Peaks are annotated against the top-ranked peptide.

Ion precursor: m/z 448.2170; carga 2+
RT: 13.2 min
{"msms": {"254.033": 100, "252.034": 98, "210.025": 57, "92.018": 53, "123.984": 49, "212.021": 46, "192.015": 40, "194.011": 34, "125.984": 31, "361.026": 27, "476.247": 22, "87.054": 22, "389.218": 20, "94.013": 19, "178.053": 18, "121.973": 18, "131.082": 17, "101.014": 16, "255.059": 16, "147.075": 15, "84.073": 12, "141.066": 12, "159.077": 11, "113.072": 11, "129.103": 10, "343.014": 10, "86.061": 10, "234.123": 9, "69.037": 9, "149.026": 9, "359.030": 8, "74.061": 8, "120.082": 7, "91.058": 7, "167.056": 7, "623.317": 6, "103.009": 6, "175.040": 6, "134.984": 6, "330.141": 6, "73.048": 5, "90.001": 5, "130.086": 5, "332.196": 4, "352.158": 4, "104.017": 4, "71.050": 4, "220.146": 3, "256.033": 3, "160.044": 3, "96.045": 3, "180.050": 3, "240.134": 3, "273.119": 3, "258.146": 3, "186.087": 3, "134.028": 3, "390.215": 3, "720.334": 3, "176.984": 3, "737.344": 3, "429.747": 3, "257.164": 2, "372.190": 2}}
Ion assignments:
332.20 → y3 +GQK
389.22 → y4 +G
476.25 → y5 +S
623.32 → y6 +F
159.08 → b2 +GT
273.12 → b3 +N
129.10 → y1-H2O
130.09 → y1-NH3
257.16 → y2-H2O
258.15 → y2-NH3
372.19 → y4-NH3
720.33 → y7-NH3
141.07 → b2-H2O
131.08 → a2
74.06 → T immonium
87.05 → N immonium
120.08 → F immonium
Proposed peptides:
1. GTNFSGGQK: 90%
Modified residues: none
Chemical formula: C37H58N12O14
Calculated monoisotopic mass: 894.4195 Da
Intensity explained: 16%
Bonds covered: 5 of 8
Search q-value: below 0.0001
Protein: ABC transporter, ATP-binding/permease protein (SP_2075, A0A0H2USC5)
Measured neutral mass: 894.419 Da
Residues the ladder does not order: G1-T2, G7-K9

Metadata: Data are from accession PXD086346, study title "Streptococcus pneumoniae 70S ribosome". This one is from Streptococcus pneumoniae TIGR4. The sample: strain: TIGR4; material: purified 70S ribosome; genotype: wild type; extract: in-gel trypsin digest, three gel slices. Proteolytic enzyme: trypsin. Instrument = Q Exactive HF.